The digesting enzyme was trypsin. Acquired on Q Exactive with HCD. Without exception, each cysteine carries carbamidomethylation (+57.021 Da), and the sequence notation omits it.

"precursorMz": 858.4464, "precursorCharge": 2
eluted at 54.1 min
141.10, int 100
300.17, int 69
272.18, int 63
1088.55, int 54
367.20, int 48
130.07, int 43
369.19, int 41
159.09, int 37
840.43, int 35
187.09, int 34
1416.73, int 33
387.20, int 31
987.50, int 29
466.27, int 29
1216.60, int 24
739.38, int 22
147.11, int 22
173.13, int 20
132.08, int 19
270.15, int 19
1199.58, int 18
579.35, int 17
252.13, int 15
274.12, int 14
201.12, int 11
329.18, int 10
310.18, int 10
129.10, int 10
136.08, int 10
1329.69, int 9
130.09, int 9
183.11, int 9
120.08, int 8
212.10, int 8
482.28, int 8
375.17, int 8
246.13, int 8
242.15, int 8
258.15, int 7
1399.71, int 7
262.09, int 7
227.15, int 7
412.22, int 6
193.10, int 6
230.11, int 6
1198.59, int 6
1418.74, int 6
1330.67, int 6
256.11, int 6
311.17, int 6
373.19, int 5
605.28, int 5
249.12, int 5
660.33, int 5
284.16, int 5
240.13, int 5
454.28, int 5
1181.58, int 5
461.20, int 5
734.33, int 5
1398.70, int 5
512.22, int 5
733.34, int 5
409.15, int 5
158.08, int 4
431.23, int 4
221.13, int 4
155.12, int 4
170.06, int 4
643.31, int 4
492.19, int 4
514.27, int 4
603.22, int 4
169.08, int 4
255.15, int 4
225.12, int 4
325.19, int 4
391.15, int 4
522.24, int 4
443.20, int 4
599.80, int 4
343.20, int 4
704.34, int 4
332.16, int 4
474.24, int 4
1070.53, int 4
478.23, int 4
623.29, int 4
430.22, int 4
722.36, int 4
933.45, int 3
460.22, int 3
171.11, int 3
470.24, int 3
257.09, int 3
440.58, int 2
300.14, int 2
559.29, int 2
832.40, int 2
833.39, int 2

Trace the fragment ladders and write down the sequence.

In neutral form, the 2+ precursor at m/z 858.4464 has a mass of 1714.878 Da.

Starting from water plus a proton (19.018), the y series reads from the C-terminus:
y1 147.11: +128.09 = K
y2 310.18: +163.07 = Y
y3 367.20: +57.02 = G
y4 466.27: +99.07 = V
y5 579.35: +113.08 = L/I
y6 739.38: +160.03 = C(+57.02)
y7 840.43: +101.05 = T
y8 987.50: +147.07 = F
y9 1088.55: +101.05 = T
y10 1216.60: +128.05 = Q
y11 1329.69: +113.09 = L/I
y12 1416.73: +87.04 = S
Interval from the last y ion to the full peptide (MH+): 299.16 = maybe L/I + W; order not shown

Here is the b series, read from the N-terminus and starting from a proton (1.007):
b2 300.17: +299.16 = maybe L/I + W; order not shown
b3 387.20: +87.03 = S

What the steps support is (299.16 Da)SLQTFTCLVGYK; they leave the rest open. Each L may be isoleucine.

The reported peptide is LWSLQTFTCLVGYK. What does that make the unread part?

299.16 Da is LW, whose residues add up to 299.163.
Peptide mass: 1714.875 Da (calculated).

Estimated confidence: almost certain, 99%
What each peak is: y1 +K at 147.11, y2 +Y at 310.18, y3 +G at 367.20, y4 +V at 466.27, y5 +L at 579.35, y6 +C at 739.38, y7 +T at 840.43, y8 +F at 987.50, y9 +T at 1088.55, y10 +Q at 1216.60, y11 +L at 1329.69, y12 +S at 1416.73, b2 +LW at 300.17, b3 +S at 387.20, y1-H2O at 129.10, y1-NH3 at 130.09, y6-NH3 at 722.36, y9-H2O at 1070.53, y10-H2O at 1198.59, y10-NH3 at 1199.58, y10-H2O(2+) at 599.80, y12-H2O at 1398.70, b3-H2O at 369.19, b4-H2O at 482.28, a2 at 272.18, SL-CO internal at 173.13, SL-H2O internal at 183.11, SL internal at 201.12, QT-H2O internal at 212.10, TF-CO internal at 221.13, QT internal at 230.11, LQ internal at 242.15, TF internal at 249.12, WS-H2O internal at 256.11, TC internal at 262.09, WS internal at 274.12, SLQ-H2O internal at 311.17, LQT-H2O internal at 325.19, SLQ internal at 329.18, LQT internal at 343.20, CLV internal at 373.19, TCL internal at 375.17, FTC-H2O internal at 391.15, FTC internal at 409.15, TCLV internal at 474.24, QTFT internal at 478.23, FTCL internal at 522.24, immonium F at 120.08, immonium Y at 136.08, immonium W at 159.09, y12-H2O 13C at 1399.71